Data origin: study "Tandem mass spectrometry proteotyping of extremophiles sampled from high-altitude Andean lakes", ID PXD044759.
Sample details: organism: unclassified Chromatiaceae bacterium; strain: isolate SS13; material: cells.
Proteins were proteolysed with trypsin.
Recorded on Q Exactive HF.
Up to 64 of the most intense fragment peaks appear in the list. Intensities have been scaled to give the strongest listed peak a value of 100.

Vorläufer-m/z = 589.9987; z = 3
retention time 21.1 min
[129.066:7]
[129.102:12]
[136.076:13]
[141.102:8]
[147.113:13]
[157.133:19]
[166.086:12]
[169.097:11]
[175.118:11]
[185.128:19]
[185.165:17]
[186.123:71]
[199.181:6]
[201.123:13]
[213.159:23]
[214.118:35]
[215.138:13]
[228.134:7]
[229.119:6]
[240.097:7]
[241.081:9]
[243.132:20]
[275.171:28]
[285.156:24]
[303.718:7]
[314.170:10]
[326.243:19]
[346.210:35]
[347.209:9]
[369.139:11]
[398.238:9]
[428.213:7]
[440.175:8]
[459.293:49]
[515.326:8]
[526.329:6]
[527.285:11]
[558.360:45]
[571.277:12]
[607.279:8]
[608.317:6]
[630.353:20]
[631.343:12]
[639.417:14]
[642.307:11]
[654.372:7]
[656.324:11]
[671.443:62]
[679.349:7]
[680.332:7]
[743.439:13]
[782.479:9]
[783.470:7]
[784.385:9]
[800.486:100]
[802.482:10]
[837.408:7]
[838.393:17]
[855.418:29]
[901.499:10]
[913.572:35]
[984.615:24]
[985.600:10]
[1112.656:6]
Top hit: NVALEEQAIEVILAGAK
P(correct): 98%
PTMs: none | Chemical formula: C78H134N20O26 | Calculated monoisotopic mass: 1766.9778 Da | Precursor mass error: -2.0 ppm | Explained intensity: 69% | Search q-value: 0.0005 | Observed mass: 1766.974 Da | Residues the ladder does not order: N1-V2, V11-I12, G15-A16
Peak assignments: 800.486 = y8 | 186.123 = a2 | 671.443 = y7 | 459.293 = y5 | 346.210 = y4 | 913.572 = y9 | 214.118 = b2 | 855.418 = b8 | 275.171 = y3 | 285.156 = b3 | 984.615 = y10 | 213.159 = internal VI | 243.132 = internal LE | 326.243 = internal VIL | 157.133 = internal AL-CO | 185.128 = internal AL | 185.165 = internal VI-CO | 838.393 = b8-NH3 | 215.138 = internal LE-CO | 147.113 = y1 | 201.123 = y2-NH3 | 129.102 = y1-H2O | 527.285 = b5 | 656.324 = b6 | 314.170 = internal ALE | 782.479 = y8-H2O | 398.238 = b4 | 784.385 = b7 | 837.408 = b8-H2O | 129.066 = internal AG | 229.119 = internal EV | 1112.656 = y11